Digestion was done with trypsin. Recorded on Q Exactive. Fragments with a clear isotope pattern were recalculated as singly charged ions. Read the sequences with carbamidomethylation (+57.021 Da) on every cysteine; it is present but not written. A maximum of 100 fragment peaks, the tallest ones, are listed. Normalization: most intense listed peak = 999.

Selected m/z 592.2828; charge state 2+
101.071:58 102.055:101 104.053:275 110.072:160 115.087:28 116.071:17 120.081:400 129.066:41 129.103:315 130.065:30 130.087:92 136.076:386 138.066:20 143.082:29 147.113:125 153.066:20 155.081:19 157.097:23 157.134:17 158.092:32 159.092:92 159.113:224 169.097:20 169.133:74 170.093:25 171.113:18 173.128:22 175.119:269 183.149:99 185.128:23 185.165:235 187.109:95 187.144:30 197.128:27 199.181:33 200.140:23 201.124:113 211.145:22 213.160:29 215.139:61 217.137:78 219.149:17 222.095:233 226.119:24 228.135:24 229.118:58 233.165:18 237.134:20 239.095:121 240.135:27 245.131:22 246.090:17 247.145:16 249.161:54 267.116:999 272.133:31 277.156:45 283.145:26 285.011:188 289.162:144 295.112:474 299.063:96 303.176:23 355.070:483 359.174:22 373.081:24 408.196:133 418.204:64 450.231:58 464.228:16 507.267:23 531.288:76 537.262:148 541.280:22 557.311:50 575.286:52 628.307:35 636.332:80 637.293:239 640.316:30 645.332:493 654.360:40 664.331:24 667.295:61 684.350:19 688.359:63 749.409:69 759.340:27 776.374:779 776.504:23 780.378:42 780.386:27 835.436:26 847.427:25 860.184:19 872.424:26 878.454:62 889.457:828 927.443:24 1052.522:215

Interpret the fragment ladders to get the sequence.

The precursor appears at m/z 592.2828 with charge 2+; its neutral mass is 1182.551 Da.

y ions in order from the C-terminus, measured from water plus a proton (19.018):
y1 175.119: +156.101 = R
y2 289.162: +114.043 = N
y3 418.204: +129.042 = E
y4 531.288: +113.084 = L/I
y5 645.332: +114.044 = N
y6 776.374: +131.042 = M
y7 889.457: +113.083 = L/I
y8 1052.522: +163.065 = Y
Taking the last y ion from MH+ leaves 131.04 = M

Here is the b series, read from the N-terminus and starting from a proton (1.007):
b2 295.112: +294.105 = a gap consistent with F + M(+15.99), or M + Y
b3 408.196: +113.084 = L/I

Matched to MYLMNLENR, 1182.553 Da calc. The ladders do not distinguish L from I.

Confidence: high, 99%
Annotation:
m/z 175.119: y_1
m/z 289.162: y_2
m/z 418.204: y_3
m/z 531.288: y_4
m/z 645.332: y_5
m/z 776.374: y_6
m/z 889.457: y_7
m/z 1052.522: y_8
m/z 295.112: b_2
m/z 408.196: b_3
m/z 158.092: y_1-17
m/z 272.133: y_2-17
m/z 628.307: y_5-17
m/z 759.340: y_6-17
m/z 872.424: y_7-17
m/z 267.116: a_2
m/z 200.140: internal NL-28
m/z 217.137: internal LM-28
m/z 228.135: internal NL
m/z 245.131: internal LM
m/z 246.090: internal MN
m/z 249.161: internal YL-28
m/z 277.156: internal YL
m/z 359.174: internal LMN
m/z 102.055: immonium E
m/z 104.053: immonium M
m/z 136.076: immonium Y